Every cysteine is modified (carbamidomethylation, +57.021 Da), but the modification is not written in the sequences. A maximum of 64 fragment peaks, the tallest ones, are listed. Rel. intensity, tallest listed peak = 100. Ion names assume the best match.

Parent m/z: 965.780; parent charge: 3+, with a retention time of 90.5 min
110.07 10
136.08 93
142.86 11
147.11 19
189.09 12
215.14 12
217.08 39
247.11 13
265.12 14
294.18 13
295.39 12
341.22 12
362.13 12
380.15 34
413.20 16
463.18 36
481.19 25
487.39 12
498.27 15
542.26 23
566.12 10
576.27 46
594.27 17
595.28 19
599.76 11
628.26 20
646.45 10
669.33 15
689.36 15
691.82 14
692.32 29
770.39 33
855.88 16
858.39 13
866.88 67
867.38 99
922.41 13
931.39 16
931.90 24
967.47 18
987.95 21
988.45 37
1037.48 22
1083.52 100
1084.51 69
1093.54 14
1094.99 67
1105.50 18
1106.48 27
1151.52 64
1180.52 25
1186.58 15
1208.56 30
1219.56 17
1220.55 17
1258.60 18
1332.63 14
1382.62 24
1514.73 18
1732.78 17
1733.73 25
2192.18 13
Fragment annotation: 1083.52 -> y10; 136.08 -> Imm-Y; 1094.99 -> y21^2+; 1151.52 -> y22^2+; 576.27 -> b5-18; 217.08 -> b2; 988.45 -> y19^2+ iso1; 463.18 -> b4-18; 380.15 -> b3; 770.39 -> y7; 1180.52 -> y11-18; 481.19 -> b4; 1382.62 -> y13; 542.26 -> y10^2+; 1037.48 -> y20^2+; 987.95 -> y19^2+; 147.11 -> y1; 1258.60 -> y24^2+; 594.27 -> b5; 855.88 -> y17^2+; 931.39 -> y18^2+; 498.27 -> y4; 669.33 -> y6; 689.36 -> b6-18; 691.82 -> y13^2+; 265.12 -> int(YT); 247.11 -> int(YT-18); 294.18 -> y2; 362.13 -> b3-18; 189.09 -> a2; 215.14 -> int(TL)
Ranking:
  TDYTLLDVLEPGSSPSDPTDTGNFGFK with a sodium ion in place of a proton (+21.982 Da); the site is not settled, probability 90%
From protein: Gasdermin-A (GSDMA, Q96QA5)
Position in protein: 56-82
Organism: Homo sapiens
Precursor neutral mass: 2894.318 Da

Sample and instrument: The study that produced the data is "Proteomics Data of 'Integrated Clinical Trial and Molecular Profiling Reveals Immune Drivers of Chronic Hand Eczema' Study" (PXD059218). Source species: Homo sapiens. Sample conditions: material: skin. The proteins underwent trypsin digestion. Data were collected with HCD fragmentation on Orbitrap Exploris 480.